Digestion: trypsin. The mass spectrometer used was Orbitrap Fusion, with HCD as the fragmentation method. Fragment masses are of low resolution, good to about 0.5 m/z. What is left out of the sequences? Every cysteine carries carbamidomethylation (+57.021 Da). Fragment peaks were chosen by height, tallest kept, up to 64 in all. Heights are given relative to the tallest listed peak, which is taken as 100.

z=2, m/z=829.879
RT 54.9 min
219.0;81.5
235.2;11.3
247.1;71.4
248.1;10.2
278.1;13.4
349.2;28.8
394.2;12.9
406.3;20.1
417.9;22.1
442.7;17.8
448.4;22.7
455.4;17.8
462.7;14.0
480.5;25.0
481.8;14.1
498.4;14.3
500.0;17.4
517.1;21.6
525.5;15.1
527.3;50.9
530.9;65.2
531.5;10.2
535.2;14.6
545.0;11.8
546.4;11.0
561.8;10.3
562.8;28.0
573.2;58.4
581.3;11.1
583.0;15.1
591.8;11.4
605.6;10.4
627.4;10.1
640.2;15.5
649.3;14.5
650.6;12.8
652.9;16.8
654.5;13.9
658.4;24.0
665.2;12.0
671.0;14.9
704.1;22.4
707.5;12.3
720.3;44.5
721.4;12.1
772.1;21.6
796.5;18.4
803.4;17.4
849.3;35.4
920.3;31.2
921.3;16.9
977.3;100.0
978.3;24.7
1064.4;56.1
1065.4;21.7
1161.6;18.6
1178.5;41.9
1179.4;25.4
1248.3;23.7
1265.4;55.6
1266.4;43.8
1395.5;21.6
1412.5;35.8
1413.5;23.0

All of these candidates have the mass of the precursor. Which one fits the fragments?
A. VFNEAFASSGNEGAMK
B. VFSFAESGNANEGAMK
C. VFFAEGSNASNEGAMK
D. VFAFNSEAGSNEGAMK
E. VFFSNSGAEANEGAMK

Choice E, VFFSNSGAEANEGAMK.

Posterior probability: 0.99
Annotated peaks: 219.0 -> a2; 247.1 -> b2; 278.1 -> y2; 349.2 -> y3; 394.2 -> b3; 406.3 -> y4; 535.2 -> y5; 649.3 -> y6; 665.2 -> b6-17; 720.3 -> y7; 721.4 -> y7+i; 849.3 -> y8; 920.3 -> y9; 921.3 -> y9+i; 977.3 -> y10; 978.3 -> y10+i; 1064.4 -> y11; 1065.4 -> y11+i; 1178.5 -> y12; 1179.4 -> y12+i; 1265.4 -> y13; 1266.4 -> y13+i; 1412.5 -> y14; 1413.5 -> y14+i